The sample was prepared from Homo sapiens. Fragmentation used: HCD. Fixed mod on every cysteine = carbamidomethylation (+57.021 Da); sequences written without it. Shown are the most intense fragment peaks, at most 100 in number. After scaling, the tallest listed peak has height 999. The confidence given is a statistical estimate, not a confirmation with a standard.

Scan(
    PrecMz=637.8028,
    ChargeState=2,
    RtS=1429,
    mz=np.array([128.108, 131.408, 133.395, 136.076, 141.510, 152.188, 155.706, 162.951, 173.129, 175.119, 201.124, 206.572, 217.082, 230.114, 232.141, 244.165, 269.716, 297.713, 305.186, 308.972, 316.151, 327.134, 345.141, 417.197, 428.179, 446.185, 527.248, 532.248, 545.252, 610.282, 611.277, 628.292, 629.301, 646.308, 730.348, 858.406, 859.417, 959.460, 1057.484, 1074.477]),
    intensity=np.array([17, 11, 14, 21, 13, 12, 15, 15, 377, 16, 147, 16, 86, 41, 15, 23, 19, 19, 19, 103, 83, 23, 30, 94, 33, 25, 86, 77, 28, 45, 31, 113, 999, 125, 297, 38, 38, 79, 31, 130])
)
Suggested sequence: SIDTQTPGGADRG (prob. 99%)
Modifications: none | Chemical formula: C50H83N17O22 | Error: +0.9 ppm | Matched intensity: 84% | Cleavages seen: 7 of 12 | Protein match: Protein FAM117B (FAM117B, Q6P1L5) | Protein's organism: Homo sapiens | Residues the ladder does not order: S1-I2, G8-D11, R12-G13
Peaks accounted for: [(173.129, "a2"), (201.124, "b2"), (217.082, "internal DT"), (230.114, "internal TQ"), (232.141, "y2"), (316.151, "b3"), (345.141, "internal DTQ"), (417.197, "b4"), (446.185, "internal DTQT"), (527.248, "b5-H2O"), (532.248, "y6"), (545.252, "b5"), (628.292, "b6-H2O"), (629.301, "y7"), (646.308, "b6"), (730.348, "y8"), (858.406, "y9"), (959.460, "y10"), (1074.477, "y11")]